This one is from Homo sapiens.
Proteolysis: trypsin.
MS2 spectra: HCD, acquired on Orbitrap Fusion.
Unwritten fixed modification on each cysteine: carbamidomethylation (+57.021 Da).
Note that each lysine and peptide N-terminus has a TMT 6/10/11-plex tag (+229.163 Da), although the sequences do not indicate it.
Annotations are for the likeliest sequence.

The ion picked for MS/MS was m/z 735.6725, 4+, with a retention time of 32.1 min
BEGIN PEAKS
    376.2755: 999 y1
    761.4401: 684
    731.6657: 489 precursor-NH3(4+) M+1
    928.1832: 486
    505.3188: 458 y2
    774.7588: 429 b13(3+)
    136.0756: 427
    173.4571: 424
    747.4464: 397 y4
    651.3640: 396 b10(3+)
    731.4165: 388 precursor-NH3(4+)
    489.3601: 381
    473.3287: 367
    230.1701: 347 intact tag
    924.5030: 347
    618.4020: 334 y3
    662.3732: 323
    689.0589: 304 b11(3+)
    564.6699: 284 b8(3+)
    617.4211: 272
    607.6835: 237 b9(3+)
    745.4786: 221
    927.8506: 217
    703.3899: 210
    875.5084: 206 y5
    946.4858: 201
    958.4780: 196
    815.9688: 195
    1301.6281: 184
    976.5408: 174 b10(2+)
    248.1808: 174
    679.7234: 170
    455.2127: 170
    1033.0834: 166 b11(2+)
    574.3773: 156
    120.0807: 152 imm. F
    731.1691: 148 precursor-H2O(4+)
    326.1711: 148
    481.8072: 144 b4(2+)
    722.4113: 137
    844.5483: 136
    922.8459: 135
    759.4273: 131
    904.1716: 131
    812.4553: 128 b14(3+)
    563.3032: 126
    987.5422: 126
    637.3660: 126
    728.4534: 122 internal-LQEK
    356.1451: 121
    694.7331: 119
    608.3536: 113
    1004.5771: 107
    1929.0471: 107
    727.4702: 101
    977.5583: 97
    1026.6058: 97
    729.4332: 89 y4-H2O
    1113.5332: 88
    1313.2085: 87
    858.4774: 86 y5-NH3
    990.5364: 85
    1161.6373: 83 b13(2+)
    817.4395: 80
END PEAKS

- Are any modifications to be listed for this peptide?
  No modifications to list.

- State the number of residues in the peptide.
  16 residues long.

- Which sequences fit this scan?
  DKFLQEKDEMLQELEK, probability 99%

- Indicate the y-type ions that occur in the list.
  y1, y2, y3, y4 and y5.